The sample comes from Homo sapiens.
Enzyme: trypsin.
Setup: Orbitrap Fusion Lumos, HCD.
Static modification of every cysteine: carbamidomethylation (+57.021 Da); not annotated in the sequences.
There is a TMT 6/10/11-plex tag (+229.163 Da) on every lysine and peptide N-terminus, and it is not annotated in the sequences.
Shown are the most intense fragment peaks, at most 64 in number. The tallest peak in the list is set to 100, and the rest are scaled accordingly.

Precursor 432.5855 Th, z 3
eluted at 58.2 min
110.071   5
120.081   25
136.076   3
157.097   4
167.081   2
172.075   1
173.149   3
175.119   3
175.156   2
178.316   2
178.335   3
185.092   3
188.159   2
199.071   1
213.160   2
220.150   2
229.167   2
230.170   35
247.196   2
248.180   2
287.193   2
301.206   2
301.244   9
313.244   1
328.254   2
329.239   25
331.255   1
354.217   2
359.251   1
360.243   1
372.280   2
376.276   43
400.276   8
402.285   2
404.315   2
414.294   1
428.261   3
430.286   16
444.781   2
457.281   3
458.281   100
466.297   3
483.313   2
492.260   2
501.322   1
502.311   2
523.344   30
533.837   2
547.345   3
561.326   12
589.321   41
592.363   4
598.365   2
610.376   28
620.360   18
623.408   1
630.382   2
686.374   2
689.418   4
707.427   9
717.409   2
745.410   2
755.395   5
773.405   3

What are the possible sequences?
VEMPSFK (0.98)

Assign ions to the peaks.
imm(F) 120.08; int PS-CO 157.10; int PS-H2O 167.08; int PS 185.09; whole tag 230.17; a1 301.24; b1 329.24; y4(2+) 354.22; y1-NH3 359.25; y1 376.28; a2 430.29; b2 458.28; y2 523.34; a3 561.33; b3 589.32; y3-H2O 592.36; y3 610.38; b4 686.37; y4-H2O 689.42; y4 707.43; a5 745.41; b5-H2O 755.40; b5 773.41

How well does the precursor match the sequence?
-1.1 ppm, based on a calculated m/z of 432.5860.

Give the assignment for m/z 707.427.
Assignment for m/z 707.427: y4, i.e. the last 4 residues (PSFK), charge 1+.